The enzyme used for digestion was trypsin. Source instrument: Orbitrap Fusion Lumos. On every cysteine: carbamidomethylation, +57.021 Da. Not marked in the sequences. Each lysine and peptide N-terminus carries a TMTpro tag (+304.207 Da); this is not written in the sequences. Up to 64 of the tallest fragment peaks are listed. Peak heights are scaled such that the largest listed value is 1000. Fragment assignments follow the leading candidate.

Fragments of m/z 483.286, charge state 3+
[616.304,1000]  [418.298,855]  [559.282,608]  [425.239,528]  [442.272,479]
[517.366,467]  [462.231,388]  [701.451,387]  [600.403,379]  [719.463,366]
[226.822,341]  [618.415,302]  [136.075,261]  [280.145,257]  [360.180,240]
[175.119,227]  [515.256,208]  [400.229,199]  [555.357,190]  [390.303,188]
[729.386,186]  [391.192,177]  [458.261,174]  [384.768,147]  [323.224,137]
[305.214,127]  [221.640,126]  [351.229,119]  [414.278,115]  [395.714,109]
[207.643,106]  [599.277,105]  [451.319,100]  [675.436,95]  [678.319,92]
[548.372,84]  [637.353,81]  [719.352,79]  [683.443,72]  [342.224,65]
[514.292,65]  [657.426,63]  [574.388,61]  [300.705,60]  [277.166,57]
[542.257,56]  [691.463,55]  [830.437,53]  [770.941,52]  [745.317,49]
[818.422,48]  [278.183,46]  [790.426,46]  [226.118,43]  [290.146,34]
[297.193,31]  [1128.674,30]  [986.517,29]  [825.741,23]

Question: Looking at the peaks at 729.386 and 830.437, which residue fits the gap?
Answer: Gap: 101.051 | Match: threonine (T) | Residue mass: 101.048

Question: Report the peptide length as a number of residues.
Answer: Residues: 11.

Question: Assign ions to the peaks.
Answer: 175.119: y1 +R | 290.146: y2 +D | 391.192: y3 +T | 462.231: y4 +A | 559.282: y5 +P | 280.145: y5++ | 616.304: y6 +G | 729.386: y7 +L | 830.437: y8 +T | 418.298: b1 +I | 517.366: b2 +V | 618.415: b3 +T | 719.463: b4 +T | 542.257: y5-NH3 | 599.277: y6-NH3 | 600.403: b3-H2O | 701.451: b4-H2O | 390.303: a1 | 691.463: a4 | 226.118: GPA internal | 305.214: tag ion

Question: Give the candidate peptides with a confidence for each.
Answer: IVTTLGPATDR (confidence 0.99)

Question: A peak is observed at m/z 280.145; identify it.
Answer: m/z 280.145 corresponds to y5++, i.e. the last 5 residues (PATDR), charge 2+.

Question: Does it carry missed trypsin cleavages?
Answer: No missed sites.

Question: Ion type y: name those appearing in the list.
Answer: y1, y2, y3, y4, y5, y6, y7 and y8.